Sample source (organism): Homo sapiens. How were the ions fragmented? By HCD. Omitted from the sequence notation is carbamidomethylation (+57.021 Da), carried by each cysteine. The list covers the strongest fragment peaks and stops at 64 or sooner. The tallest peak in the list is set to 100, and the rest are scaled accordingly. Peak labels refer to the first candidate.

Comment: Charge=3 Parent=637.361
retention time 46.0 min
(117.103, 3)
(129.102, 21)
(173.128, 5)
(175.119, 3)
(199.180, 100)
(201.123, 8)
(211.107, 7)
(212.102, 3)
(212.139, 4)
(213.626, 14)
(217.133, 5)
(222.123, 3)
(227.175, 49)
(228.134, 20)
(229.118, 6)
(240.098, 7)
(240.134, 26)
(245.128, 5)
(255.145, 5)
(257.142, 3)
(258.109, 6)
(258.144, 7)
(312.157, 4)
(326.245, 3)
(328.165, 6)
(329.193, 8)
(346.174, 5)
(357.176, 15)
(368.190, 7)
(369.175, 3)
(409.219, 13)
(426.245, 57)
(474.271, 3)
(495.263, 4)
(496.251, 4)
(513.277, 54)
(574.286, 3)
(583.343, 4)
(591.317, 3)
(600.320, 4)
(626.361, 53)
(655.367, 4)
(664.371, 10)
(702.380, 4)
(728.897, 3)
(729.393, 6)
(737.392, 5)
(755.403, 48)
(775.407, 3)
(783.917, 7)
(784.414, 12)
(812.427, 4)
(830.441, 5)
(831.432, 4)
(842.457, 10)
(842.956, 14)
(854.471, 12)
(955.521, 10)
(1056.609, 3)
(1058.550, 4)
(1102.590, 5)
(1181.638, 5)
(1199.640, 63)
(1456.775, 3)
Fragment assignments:
a2 199.180
y11 1199.640
y4 426.245
y5 513.277
y6 626.361
b2 227.175
y7 755.403
internal EK-H2O 240.134
internal VQ 228.134
internal VQE 357.176
y15 2+ isotope 842.956
y4 2+ 213.626
y4-NH3 409.219
y14-NH3 2+ 784.414
y8 854.471
y15 2+ 842.457
y12 2+ 664.371
y9 955.521
y3 329.193
internal TV 201.123
y14-H2O 2+ 783.917
internal VE-H2O 211.107
internal QE-H2O 240.098
internal EK 258.144
internal VE 229.118
internal QE 258.109
internal PFT-H2O 328.165
internal PF-CO 217.133
internal TV-CO 173.128
y2-NH3 255.145
y11-H2O 1181.638
y7-H2O 737.392
internal PFT 346.174
y10 1102.590
internal PF 245.128
y12-H2O 2+ 655.367
y11 2+ 600.320
y5-H2O 495.263
b5 583.343
y5-NH3 496.251
b3 326.245
internal KPFT 474.271
y1 175.119
y11-H2O 2+ 591.317
y5 2+ 257.142
b9 1056.609
y13 2+ 728.897
y13 1456.775
internal PFTVE 574.286
First choice: LIVQEKPFTVEISPGPR
Probability: 0.99
Elemental formula: C88H144N22O25 | Bonds covered: 14 of 16 | Protein match: Vascular cell adhesion protein 1 (VCAM1, P19320) | Position in protein: 306-322 | Taxon: Homo sapiens | Residues the ladder does not order: G15-P16